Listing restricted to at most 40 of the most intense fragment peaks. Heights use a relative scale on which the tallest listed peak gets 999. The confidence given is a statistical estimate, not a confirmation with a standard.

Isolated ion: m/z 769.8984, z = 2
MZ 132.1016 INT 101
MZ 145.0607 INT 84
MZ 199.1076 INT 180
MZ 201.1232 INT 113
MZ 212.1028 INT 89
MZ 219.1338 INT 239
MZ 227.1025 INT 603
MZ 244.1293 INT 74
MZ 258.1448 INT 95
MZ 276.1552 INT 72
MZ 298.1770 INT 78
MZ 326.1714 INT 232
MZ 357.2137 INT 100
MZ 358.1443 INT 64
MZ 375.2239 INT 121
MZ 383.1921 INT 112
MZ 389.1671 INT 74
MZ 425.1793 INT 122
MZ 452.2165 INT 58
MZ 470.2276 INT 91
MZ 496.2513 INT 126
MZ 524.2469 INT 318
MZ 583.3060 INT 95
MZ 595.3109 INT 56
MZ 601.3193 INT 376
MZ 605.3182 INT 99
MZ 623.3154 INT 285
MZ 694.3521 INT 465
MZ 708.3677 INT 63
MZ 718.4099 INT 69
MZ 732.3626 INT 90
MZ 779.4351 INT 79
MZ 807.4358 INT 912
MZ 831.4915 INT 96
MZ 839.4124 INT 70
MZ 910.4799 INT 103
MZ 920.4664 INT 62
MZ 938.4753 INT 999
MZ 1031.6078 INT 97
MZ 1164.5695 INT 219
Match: TGEHVVALMPEVGSL (prob. 99%)
Molecular formula: C67H111N17O22S
Theoretical neutral mass: 1537.7810 Da
Precursor error: +0.8 ppm
Explained intensity: 87%
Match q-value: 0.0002
Source protein: Ganglioside-induced differentiation-associated protein 1-like 1 (GDAP1L1, Q96MZ0)
Measured neutral mass: 1537.782 Da
Annotation: b9 938.48, b8 807.44, internal-PE 227.10, b7 694.35, y6 601.32, b5 524.25, b6 623.32, y2 219.13, internal-PEV 326.17, b11 1164.57, internal-PE-28 199.11, a5 496.25, b4 425.18, y4 375.22, y2-18 201.12, internal-PEVG 383.19, a9 910.48, y1 132.10, y4-18 357.21, y6-18 583.31, y3-18 258.14, internal-PEVGS 470.23, y7 732.36, internal-GS 145.06, internal-VGS 244.13, y3 276.16, internal-MPE 358.14, b9-18 920.47

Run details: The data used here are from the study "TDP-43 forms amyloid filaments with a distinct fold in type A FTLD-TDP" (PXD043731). Derived from Homo sapiens. The study determines cryo-EM structures of assembled TDP-43 filaments from prefrontal cortex of individuals with type A FTLD-TDP. Mass spectrometry of the sarkosyl-insoluble, pronase-treated filament fraction was used to identify post-translational modifications of assembled TDP-43. The two runs are STAGE-tip fractions of chymotryptic digests; there is no control group. Proteins were subjected to digestion with chymotrypsin. Data were collected with HCD fragmentation on Orbitrap Eclipse.